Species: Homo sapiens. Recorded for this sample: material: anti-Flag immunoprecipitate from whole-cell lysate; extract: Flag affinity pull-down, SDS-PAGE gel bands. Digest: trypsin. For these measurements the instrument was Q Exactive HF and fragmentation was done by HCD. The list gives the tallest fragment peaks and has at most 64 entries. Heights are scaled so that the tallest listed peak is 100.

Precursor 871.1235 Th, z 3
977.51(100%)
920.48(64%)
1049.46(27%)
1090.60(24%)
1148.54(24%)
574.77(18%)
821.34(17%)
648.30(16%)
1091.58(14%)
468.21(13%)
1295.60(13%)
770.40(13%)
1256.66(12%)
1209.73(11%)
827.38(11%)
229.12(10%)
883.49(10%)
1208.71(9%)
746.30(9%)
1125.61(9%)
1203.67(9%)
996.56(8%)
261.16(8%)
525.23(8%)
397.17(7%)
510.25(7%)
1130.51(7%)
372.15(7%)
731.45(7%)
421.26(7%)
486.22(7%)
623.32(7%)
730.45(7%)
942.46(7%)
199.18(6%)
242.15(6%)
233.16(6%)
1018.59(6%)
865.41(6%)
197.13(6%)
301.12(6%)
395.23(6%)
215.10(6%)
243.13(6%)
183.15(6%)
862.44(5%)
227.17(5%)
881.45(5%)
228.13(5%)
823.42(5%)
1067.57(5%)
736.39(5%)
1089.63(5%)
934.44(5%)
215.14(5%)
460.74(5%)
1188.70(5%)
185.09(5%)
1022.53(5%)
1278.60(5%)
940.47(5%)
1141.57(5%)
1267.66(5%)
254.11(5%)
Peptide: WM[+15.9949]SETGIIDVFLLLGPSISDVFR (99%)
Molecular formula: C121H187N27O35S | Calculated mass: 2610.3404 Da | Mass error: +3.2 ppm | Matched intensity: 53% | From protein: Neutral alpha-glucosidase AB (GANAB, Q14697) | Location: 355-377
What each peak is: 421.26 -> y3; 623.32 -> y5; 736.39 -> y6; 823.42 -> y7; 920.48 -> y8; 460.74 -> y8++; 977.51 -> y9; 1090.60 -> y10; 1203.67 -> y11; 821.34 -> b7; 934.44 -> b8; 1049.46 -> b9; 1148.54 -> b10; 1295.60 -> b11; 1130.51 -> b10-H2O; 185.09 -> int(PS); 199.18 -> int(II-CO); 215.10 -> int(DV); 227.17 -> int(II); 229.12 -> int(ID); 233.16 -> int(FL-CO); 261.16 -> int(FL)